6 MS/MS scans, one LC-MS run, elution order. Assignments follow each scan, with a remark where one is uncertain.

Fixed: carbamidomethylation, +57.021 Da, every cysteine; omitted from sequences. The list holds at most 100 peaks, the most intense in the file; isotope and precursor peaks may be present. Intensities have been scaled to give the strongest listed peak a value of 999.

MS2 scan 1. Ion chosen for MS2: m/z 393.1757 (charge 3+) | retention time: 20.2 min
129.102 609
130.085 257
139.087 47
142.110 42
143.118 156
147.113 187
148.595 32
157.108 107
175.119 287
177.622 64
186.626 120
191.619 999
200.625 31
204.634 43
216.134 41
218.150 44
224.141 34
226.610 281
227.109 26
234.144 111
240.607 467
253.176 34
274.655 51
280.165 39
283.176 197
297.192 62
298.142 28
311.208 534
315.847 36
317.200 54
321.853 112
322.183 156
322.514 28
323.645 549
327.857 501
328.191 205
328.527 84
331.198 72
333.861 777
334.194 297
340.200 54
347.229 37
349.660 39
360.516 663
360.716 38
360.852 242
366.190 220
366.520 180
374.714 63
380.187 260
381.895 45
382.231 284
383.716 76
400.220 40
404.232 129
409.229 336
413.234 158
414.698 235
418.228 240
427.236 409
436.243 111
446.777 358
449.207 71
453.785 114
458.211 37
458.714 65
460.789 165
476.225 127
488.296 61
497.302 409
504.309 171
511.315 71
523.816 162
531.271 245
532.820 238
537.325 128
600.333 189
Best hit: RRS[Phospho]PS[Phospho]LSSK, 95%
Peaks accounted for: 129.102 y1-H2O, 130.085 y1-NH3, 147.113 y1, 148.595 b2-NH3²⁺, 157.108 b2²⁺, 191.619 b3-H3PO4²⁺, 216.134 y2-H2O, 234.144 y2, 240.607 b3²⁺, 323.645 b5-H3PO4²⁺, 349.660 y6²⁺, 360.516 parent-H3PO4³⁺, 360.852 parent-H3PO4³⁺ M+1, 380.187 b6-H3PO4²⁺, 382.231 b3-H3PO4, 600.333 y6-H3PO4

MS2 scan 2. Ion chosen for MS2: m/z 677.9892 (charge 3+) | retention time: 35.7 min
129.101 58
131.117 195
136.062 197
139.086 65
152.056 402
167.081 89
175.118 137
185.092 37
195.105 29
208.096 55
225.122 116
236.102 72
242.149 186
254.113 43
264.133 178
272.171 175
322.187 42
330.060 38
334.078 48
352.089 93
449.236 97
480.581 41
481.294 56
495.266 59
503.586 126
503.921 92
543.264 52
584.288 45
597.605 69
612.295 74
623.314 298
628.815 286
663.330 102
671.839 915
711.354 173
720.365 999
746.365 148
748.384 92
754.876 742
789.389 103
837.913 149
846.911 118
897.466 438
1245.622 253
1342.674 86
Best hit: IQPSS[Phospho]PPPNHPNNHLFR, 95%
Peaks accounted for: 167.081 int. PS-H2O, 175.118 y1, 185.092 int. PS, 225.122 b2-NH3, 242.149 b2, 322.187 y2, 334.078 int. PSS[Phospho]-H2O, 352.089 int. PSS[Phospho], 449.236 y7²⁺, 543.264 int. PPPNH, 597.605 y15³⁺, 623.314 y10²⁺, 663.330 y11-NH3²⁺, 671.839 y11²⁺, 720.365 y12²⁺, 754.876 y13-H3PO4²⁺, 846.911 y15-H3PO4²⁺, 897.466 y7, 1245.622 y10, 1342.674 y11

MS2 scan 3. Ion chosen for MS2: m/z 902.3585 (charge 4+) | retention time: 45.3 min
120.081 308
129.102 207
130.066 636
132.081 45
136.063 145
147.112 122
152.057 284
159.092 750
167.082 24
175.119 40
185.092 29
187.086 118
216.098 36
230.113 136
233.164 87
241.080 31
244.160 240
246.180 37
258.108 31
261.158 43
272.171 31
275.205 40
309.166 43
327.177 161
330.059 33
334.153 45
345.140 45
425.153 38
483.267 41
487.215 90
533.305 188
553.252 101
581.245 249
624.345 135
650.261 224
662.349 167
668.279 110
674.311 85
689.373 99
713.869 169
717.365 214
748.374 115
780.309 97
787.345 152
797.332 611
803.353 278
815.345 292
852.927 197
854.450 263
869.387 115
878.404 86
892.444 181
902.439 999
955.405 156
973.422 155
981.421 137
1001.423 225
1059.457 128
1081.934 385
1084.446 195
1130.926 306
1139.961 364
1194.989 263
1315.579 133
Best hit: RS[Phospho]TGVSFWTQDSDENEQEQQS[Phospho]DTEEGSNKK, 55%; or RST[Phospho]GVSFWTQDSDENEQEQQS[Phospho]DTEEGSNKK, 20%
Too few site-determining ions to place the modification firmly.
Peaks accounted for (top candidate): 120.081 immonium F, 129.102 y1-H2O, 147.112 y1, 159.092 immonium W, 230.113 int. TQ, 258.108 int. EQ, 275.205 y2, 327.177 b3-H3PO4, 334.153 int. FW, 345.140 int. TQD, 425.153 b3, 483.267 b5-H3PO4, 533.305 y5, 553.252 a5, 581.245 b5, 650.261 b6-H2O, 662.349 y6, 668.279 b6, 717.365 b7-H3PO4, 780.309 y13²⁺, 787.345 a7, 797.332 b7-H2O, 815.345 b7, 892.444 y8, 981.421 y17-H3PO4²⁺, 1001.423 b8, 1084.446 b9-H2O, 1139.961 y20-H3PO4²⁺

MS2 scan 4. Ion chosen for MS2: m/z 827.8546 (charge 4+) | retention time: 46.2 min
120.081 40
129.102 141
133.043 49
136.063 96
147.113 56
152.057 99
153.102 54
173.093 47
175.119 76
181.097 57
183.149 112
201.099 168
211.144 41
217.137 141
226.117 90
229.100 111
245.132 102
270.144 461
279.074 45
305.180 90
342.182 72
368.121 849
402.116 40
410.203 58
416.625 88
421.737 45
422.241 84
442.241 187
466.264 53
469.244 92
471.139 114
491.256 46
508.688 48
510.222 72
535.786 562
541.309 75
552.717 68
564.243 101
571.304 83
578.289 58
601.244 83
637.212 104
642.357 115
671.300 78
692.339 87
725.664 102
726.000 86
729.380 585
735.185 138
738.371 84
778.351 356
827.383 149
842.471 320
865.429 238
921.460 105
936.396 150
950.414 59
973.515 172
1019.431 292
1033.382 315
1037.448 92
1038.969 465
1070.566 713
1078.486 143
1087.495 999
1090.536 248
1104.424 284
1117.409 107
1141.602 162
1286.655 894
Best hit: S[Phospho]PHS[Phospho]PSPIATPPSQSSSCSDAPMLSTVHSAK, 85%; or S[Phospho]PHSPS[Phospho]PIATPPSQSSSCSDAPMLSTVHSAK, 5%
Too few site-determining ions to place the modification firmly.
Peaks accounted for (top candidate): 129.102 y1-H2O, 133.043 immonium C(cam), 147.113 y1, 173.093 int. AT, 183.149 int. PI-CO, 211.144 int. PI, 217.137 int. ML-CO, 229.100 int. PM, 245.132 int. ML, 270.144 int. ATP, 305.180 y3, 342.182 int. PML, 402.116 b3, 410.203 int. PPSQ, 416.625 b7-H2O²⁺, 421.737 y8²⁺, 442.241 y4, 466.264 int. PSPIA, 471.139 b4-H3PO4, 508.688 b9-H2O²⁺, 535.786 y10²⁺, 541.309 y5, 571.304 y11²⁺, 642.357 y6, 729.380 y7, 735.185 b6-H2O, 842.471 y8, 936.396 b9-H3PO4, 973.515 y9, 1037.448 b10-H3PO4, 1038.969 y20²⁺, 1070.566 y10, 1078.486 y21-H2O²⁺, 1087.495 y21²⁺, 1117.409 b10-H2O, 1141.602 y11

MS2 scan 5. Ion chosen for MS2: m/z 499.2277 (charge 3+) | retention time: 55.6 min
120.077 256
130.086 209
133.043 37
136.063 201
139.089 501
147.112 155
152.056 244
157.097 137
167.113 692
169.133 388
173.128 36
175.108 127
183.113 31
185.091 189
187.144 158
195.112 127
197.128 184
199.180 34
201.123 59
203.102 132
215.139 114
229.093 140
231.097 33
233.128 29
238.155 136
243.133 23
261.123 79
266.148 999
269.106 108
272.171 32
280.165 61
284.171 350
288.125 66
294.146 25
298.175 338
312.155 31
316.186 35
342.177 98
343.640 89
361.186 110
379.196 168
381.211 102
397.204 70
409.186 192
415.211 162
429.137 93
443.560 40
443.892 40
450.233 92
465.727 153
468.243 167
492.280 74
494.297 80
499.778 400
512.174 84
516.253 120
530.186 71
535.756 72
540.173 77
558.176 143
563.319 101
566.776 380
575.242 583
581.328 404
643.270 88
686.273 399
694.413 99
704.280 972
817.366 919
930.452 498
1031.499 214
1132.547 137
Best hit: S[Phospho]PVTTLLECMHK, 99%
Peaks accounted for: 130.086 y1-NH3, 133.043 immonium C(cam), 147.112 y1, 169.133 int. PV-CO, 173.128 int. VT-CO, 175.108 int. TT-CO, 183.113 int. VT-H2O, 185.091 int. TT-H2O, 187.144 int. TL-CO, 197.128 int. PV, 201.123 int. VT, 203.102 int. TT, 215.139 int. TL, 243.133 int. LE, 266.148 b3-H3PO4, 269.106 int. MH, 280.165 int. PVT-H2O, 284.171 y2, 288.125 y4²⁺, 298.175 int. PVT, 316.186 int. TTL, 343.640 y5-H2O²⁺, 409.186 y6²⁺, 415.211 y3, 429.137 int. CMH, 443.560 y11³⁺, 443.892 y11³⁺ M+1, 465.727 y7²⁺, 468.243 b5-H3PO4, 516.253 y8²⁺, 558.176 int. ECMH, 566.776 y9²⁺, 575.242 y4, 581.328 b6-H3PO4, 686.273 y5-H2O, 694.413 b7-H3PO4, 704.280 y5, 817.366 y6, 930.452 y7, 1031.499 y8, 1132.547 y9

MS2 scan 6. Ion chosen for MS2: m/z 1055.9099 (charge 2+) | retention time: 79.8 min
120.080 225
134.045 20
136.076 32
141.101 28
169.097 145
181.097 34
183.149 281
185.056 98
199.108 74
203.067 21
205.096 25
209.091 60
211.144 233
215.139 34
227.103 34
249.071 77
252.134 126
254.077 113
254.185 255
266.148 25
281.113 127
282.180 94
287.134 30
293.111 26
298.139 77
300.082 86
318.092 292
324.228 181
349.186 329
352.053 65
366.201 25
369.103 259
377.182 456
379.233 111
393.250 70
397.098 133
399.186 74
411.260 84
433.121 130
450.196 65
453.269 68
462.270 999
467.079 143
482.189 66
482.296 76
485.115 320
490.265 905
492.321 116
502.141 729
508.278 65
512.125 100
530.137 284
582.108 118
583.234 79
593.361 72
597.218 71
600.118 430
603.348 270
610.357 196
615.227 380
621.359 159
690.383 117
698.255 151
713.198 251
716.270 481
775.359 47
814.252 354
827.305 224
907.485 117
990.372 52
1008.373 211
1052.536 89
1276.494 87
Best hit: EPAPLLSAQYETLS[Phospho]DS[Phospho]DD, 90%; or EPAPLLSAQYET[Phospho]LSDS[Phospho]DD, 5%
Too few site-determining ions to place the modification firmly.
Peaks accounted for (top candidate): 134.045 y1, 136.076 immonium Y, 199.108 a2, 209.091 b2-H2O, 227.103 b2, 249.071 y2, 266.148 int. PAP, 282.180 int. APL, 287.134 int. SAQ, 298.139 b3, 318.092 y3-H3PO4, 324.228 int. PLL, 377.182 b4-H2O, 379.233 int. PAPL, 411.260 int. PLLS, 433.121 y4-H3PO4, 450.196 int. SAQY, 482.296 int. PLLSA, 490.265 b5-H2O, 508.278 b5, 593.361 a6, 600.118 y5-H3PO4, 603.348 b6-H2O, 610.357 int. PLLSAQ, 621.359 b6, 690.383 b7-H2O, 713.198 y6-H3PO4, 814.252 y7-H3PO4, 907.485 b9, 1052.536 b10-H2O

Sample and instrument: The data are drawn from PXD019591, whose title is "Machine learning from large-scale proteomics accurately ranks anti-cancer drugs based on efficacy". Sample organism: Homo sapiens. Experimental condition: material: cancer cell line. Protease used: trypsin. The data come from Q Exactive Plus.